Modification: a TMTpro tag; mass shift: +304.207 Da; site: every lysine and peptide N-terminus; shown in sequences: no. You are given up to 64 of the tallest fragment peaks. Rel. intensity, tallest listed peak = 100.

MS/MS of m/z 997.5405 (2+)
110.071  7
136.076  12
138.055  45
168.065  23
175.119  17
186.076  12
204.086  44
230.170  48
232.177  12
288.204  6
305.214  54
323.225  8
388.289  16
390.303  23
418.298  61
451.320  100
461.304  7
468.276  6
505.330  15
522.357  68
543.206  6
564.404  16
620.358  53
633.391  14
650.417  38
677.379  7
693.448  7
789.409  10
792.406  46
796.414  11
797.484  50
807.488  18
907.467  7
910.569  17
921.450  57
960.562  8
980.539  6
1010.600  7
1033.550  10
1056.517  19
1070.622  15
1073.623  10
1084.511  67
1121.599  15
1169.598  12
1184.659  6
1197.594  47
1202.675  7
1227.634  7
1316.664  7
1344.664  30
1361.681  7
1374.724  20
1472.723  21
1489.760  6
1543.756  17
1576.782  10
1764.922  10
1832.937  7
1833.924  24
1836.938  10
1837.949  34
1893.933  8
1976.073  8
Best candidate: LSDGN[Deamidated]EYLFQAK, probability 0.99
PTMs: deamidation on N5
Formula: C78[13C]14H142N16[15N]4O28
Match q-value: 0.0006
Observed mass: 1993.066 Da
Order not fixed by the main ion series: none
Annotated peaks: imm(Y) at 136.076 | cleaved tag at 305.214 | a1 at 390.303 | b1 at 418.298 | y1 at 451.320 | b2 at 505.330 | y2 at 522.357 | b3 at 620.358 | y3-NH3 at 633.391 | y3 at 650.417 | b4 at 677.379 | b5 at 792.406 | y4 at 797.484 | y5 at 910.569 | b6 at 921.450 | a7 at 1056.517 | y6 at 1073.623 | b7 at 1084.511 | a8 at 1169.598 | y7-H2O at 1184.659 | b8 at 1197.594 | y7 at 1202.675 | a9 at 1316.664 | b9 at 1344.664 | y9 at 1374.724 | b10 at 1472.723 | y10 at 1489.760 | b11 at 1543.756 | y11 at 1576.782

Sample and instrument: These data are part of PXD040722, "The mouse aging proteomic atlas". The sample material stems from Mus musculus. Sample details: strain: C57BL/6J; genotype: wild type; mixed in run: ages 6, 15, 24 and 30 months. The proteins underwent trypsin digestion. Run on Orbitrap Fusion Lumos.